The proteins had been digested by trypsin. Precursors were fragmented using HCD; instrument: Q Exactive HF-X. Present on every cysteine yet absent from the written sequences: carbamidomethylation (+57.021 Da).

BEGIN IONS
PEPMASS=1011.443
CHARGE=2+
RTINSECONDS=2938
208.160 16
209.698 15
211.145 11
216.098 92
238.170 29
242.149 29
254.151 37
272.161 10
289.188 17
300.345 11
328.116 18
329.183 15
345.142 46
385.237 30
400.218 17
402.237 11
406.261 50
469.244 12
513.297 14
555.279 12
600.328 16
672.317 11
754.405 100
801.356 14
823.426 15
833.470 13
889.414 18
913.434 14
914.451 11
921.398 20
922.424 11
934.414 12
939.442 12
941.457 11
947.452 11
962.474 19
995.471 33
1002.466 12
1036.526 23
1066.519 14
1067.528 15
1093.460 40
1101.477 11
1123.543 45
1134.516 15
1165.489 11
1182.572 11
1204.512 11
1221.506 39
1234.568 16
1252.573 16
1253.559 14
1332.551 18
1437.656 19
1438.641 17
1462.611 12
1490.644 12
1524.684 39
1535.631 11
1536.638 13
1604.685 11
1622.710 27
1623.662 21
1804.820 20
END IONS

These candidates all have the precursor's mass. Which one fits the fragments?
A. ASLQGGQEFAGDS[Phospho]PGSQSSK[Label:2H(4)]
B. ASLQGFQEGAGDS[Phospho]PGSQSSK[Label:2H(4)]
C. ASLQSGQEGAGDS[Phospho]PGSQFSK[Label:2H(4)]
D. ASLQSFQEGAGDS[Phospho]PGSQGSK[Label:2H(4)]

ASLQSGQEGAGDS[Phospho]PGSQFSK[Label:2H(4)], candidate C.

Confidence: very high
Ion assignments:
754.405	y7
216.098	internal QS
1093.460	y10
1524.684	y16-98
1221.506	y12
254.151	b3-18
995.471	y10-98
385.237	y3
242.149	internal LQ
238.170	y2
921.398	y8
1437.656	y15-98
1332.551	y13-18
400.218	b4
600.328	y5
1252.573	y13-98
823.426	y8-98
329.183	internal SLQ
1067.528	y11-98 isotope
513.297	y4
1066.519	y11-98
1536.638	y15 isotope
469.244	b5-18
1535.631	y15
1101.477	b12
272.161	b3